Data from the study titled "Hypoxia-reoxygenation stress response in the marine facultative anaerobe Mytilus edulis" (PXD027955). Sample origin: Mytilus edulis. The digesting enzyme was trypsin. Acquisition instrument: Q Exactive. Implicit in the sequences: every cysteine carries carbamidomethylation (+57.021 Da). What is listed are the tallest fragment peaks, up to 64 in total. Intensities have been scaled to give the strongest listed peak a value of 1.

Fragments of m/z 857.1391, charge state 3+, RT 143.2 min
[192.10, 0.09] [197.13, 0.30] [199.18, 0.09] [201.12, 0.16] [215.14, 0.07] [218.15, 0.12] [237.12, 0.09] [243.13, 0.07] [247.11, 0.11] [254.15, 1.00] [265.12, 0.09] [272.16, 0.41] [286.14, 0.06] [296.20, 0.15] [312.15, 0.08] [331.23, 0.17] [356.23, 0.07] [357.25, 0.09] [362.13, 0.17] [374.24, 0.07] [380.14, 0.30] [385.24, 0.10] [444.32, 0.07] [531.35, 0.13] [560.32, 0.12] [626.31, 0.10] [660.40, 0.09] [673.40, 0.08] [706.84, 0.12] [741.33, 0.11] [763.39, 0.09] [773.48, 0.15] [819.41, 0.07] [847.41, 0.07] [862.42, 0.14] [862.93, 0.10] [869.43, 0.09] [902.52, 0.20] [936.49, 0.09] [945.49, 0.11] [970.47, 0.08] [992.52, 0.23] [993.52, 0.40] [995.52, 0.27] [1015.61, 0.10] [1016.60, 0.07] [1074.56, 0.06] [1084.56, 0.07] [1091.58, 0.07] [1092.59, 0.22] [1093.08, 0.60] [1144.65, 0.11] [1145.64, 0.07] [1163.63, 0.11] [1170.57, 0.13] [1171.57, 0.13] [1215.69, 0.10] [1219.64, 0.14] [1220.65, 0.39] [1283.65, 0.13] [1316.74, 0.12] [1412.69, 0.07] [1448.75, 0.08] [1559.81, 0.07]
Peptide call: ASLLPVVSQDDKTAEIEIESILAK (near certain)
Elemental formula: C113H193N27O40; Precursor mass error: +2.2 ppm; Share of listed intensity explained: 53%; Bond coverage: 14 of 23; Organism: Mytilus edulis
Peaks accounted for:
| m/z | ion |
|---|---|
| 197.13 | int(PV) |
| 201.12 | y2-NH3 |
| 215.14 | int(EI-CO) |
| 218.15 | y2 |
| 243.13 | int(EI) |
| 254.15 | b3-H2O |
| 272.16 | b3 |
| 296.20 | int(PVV) |
| 331.23 | y3 |
| 357.25 | a4 |
| 385.24 | b4 |
| 444.32 | y4 |
| 531.35 | y5 |
| 626.31 | int(PVVSQD) |
| 660.40 | y6 |
| 773.48 | y7 |
| 902.52 | y8 |
| 936.49 | y17-H2O^2+ |
| 945.49 | y17^2+ |
| 993.52 | b10-NH3 |
| 1015.61 | y9 |
| 1084.56 | y20-NH3^2+ |
| 1093.08 | y20^2+ |
| 1144.65 | y10 |
| 1215.69 | y11 |
| 1316.74 | y12 |
Looks chimeric with: YTDIGAVGFDLWQVK, 2+, precursor 856.44. Ions: b2 265.12, y3 374.24, b3 380.14, y4 560.32, y5 673.40, y8 992.52, y11 1219.64